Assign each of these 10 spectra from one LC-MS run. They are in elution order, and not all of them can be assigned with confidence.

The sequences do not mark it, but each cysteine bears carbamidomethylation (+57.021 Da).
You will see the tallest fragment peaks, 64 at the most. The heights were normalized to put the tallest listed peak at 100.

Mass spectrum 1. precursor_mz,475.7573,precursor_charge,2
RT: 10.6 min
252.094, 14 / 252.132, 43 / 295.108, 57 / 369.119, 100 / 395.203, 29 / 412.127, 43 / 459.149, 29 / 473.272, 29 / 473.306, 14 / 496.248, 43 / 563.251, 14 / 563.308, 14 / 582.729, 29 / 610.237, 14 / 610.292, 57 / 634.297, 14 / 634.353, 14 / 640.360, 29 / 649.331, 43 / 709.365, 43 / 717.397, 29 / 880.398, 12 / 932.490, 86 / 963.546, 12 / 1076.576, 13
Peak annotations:
395.203 → y3 +GYR
496.248 → y4 +T
610.292 → y5 +N
709.365 → y6 +V
Putative peptide: QLVNTGYR [0.95]
Mods: none | Bond coverage: 4 of 7 | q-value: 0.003

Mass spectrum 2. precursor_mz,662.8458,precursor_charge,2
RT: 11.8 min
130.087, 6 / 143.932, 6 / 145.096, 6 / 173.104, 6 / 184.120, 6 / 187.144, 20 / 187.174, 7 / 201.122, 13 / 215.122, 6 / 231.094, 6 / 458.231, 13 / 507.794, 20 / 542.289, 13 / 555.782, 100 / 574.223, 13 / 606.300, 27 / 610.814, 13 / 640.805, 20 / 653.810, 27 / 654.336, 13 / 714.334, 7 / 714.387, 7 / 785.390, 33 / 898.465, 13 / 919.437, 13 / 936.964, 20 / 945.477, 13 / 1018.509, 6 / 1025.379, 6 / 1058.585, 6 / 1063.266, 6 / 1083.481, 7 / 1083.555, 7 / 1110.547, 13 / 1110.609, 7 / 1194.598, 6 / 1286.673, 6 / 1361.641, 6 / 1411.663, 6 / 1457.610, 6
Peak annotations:
458.231 → y4
714.334 → y6 +QQ
785.390 → y7 +A
898.465 → y8 +I
1110.547 → y10 +PD
555.782 → y10^2
606.300 → y11^2 +T
1194.598 → y11-NH3
187.144 → a2
654.336 → precursor-NH3^2
Putative peptide: ITPDIAQQPEGR [0.90]
Mods: none | Bond coverage: 6 of 11 | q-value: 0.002

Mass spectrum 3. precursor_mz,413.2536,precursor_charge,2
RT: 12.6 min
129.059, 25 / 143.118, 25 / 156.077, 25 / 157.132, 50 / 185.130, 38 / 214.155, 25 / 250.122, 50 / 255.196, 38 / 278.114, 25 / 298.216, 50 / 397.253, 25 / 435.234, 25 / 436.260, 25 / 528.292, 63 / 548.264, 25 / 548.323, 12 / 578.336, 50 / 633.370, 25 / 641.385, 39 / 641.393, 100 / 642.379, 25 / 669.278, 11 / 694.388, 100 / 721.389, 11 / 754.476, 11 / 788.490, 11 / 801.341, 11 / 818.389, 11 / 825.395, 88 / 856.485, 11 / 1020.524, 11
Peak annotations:
397.253 → y3 +IHK
528.292 → y4 +M
641.385 → y5 +I
754.476 → y6 +L
185.130 → b2 +AL
298.216 → b3 +I
157.132 → a2
Putative peptide: ALIMIHK [0.70]

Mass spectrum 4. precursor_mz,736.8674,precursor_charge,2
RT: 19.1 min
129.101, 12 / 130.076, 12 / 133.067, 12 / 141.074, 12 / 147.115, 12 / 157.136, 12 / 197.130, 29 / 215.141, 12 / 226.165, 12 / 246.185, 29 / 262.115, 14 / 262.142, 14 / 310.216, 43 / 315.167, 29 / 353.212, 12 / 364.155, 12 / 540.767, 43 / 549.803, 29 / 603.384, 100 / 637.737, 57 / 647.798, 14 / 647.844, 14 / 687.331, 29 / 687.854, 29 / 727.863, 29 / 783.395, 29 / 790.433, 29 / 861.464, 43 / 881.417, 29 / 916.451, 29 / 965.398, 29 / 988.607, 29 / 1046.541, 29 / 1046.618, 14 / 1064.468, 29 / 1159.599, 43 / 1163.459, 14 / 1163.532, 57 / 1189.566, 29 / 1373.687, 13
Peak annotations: -
Putative peptide: unidentified

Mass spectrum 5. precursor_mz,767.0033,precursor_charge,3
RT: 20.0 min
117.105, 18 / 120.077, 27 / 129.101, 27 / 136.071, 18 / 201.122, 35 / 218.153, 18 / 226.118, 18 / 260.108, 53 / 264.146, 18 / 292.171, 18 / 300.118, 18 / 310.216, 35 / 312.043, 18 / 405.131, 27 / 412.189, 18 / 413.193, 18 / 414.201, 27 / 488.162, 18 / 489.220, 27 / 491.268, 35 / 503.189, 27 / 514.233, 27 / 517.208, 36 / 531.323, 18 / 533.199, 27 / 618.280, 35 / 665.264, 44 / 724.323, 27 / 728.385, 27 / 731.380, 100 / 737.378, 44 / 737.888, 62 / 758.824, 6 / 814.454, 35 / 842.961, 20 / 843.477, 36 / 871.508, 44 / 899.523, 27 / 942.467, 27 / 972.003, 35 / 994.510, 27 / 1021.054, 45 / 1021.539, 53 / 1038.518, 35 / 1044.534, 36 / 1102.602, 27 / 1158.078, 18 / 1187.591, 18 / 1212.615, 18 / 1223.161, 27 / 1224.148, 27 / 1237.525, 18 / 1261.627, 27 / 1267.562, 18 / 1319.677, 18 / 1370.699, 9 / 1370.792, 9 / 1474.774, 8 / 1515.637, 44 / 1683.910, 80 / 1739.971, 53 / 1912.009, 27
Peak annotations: -
Putative peptide: no peptide assigned

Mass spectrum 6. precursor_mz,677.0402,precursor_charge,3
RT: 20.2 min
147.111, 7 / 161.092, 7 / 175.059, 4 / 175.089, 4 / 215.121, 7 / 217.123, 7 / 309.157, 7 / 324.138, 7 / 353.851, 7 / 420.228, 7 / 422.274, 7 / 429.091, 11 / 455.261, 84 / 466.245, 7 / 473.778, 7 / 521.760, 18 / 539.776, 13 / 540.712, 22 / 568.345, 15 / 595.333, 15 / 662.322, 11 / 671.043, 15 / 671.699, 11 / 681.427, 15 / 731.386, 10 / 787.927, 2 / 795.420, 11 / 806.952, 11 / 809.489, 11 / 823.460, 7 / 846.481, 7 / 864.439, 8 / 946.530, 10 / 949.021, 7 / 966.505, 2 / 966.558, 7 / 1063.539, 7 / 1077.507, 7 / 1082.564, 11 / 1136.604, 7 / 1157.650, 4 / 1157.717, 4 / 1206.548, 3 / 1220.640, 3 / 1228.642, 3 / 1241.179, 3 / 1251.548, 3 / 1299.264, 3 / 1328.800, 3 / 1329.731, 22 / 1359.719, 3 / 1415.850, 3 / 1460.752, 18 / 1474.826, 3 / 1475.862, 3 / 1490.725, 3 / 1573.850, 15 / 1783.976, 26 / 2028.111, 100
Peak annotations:
147.111 → y1 +K
455.261 → y4 +PPN
568.345 → y5 +L
681.427 → y6 +L
809.489 → y7 +Q
946.530 → y8 +H
473.778 → y8^2
1474.826 → y13
1783.976 → y16 +TAH
595.333 → y16^3
949.021 → y17^2 +L
795.420 → b7
1082.564 → b10 +SLS
1460.752 → b13 +HQL
1573.850 → b14 +L
1329.731 → y12-NH3
864.439 → b8-H2O
671.043 → precursor-NH3^3
2028.111 → precursor
309.157 → internal-PPN
Putative peptide: MLTAHQLSLSHQLLPPNK selected as M+1 [0.90]
Mods: none | Bond coverage: 10 of 17

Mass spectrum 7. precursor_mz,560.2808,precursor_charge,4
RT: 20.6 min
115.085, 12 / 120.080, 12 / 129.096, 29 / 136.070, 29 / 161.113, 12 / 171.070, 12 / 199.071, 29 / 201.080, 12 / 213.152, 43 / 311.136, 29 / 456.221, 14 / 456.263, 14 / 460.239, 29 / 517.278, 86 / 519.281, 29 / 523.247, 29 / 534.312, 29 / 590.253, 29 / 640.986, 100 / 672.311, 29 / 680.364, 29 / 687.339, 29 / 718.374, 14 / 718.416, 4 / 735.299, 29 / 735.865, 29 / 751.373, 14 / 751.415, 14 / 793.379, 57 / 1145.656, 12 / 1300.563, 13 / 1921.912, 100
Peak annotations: -
Putative peptide: not identified

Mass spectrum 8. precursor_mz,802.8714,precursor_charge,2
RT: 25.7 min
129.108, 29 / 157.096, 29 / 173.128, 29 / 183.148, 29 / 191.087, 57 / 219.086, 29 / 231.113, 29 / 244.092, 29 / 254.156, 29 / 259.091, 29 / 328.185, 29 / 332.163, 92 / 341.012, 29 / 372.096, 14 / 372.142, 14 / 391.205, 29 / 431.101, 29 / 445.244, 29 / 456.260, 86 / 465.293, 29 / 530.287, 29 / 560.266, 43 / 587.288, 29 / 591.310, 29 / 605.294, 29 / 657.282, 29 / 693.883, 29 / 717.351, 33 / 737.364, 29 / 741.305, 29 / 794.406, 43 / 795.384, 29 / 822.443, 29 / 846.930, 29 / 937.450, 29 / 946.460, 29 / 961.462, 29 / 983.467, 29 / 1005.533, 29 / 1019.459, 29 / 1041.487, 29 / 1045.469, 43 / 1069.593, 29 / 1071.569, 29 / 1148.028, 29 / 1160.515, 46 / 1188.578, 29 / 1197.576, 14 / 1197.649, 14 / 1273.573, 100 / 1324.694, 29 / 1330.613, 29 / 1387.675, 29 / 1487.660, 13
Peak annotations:
456.260 → y4
587.288 → y5 +M
1045.469 → y9
1273.573 → y11 +LD
332.163 → b3 +SML
445.244 → b4 +L
560.266 → b5 +D
657.282 → b6-H2O
191.087 → a2
Putative peptide: SMLLDDVDEMPSPR [0.50]

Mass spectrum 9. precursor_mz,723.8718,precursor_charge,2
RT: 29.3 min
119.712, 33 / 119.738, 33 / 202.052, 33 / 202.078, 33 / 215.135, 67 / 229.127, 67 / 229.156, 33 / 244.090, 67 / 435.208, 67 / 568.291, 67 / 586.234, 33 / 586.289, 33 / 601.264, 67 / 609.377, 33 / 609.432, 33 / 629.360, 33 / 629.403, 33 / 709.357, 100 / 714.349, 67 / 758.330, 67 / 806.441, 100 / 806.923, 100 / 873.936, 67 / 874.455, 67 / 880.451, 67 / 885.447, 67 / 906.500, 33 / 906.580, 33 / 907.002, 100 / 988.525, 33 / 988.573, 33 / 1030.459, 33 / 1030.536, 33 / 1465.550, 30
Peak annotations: -
Putative peptide: unknown

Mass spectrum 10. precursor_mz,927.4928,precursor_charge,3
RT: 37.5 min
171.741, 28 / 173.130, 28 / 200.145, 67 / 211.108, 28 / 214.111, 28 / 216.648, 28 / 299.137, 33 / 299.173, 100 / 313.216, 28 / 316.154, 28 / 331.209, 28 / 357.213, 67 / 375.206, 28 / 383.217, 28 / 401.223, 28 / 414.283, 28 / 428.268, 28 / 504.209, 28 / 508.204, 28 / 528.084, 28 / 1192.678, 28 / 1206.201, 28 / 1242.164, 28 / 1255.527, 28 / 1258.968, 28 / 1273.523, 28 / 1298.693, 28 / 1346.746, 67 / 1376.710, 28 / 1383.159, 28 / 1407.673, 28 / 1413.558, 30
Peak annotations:
375.206 → y6^2
1346.746 → y12
1298.693 → y23^2
299.173 → b3 +ALN
357.213 → y3-NH3
Putative peptide: ALNIFPASNNYTKPNVSSIFDLLNK [0.35]

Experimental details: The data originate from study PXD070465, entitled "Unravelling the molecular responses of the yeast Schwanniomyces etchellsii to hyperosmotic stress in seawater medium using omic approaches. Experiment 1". Schwanniomyces etchellsii was grown in freshwater-based (YPD) or seawater-based (SW-YPD) medium and sampled at different growth stages. Proteomes were compared to find molecular features behind its halotolerance. Sample conditions: organism: Schwanniomyces etchellsii; strain: CECT 11406; material: yeast cells. Proteolytic enzyme: trypsin. Which instrument? TripleTOF 6600+.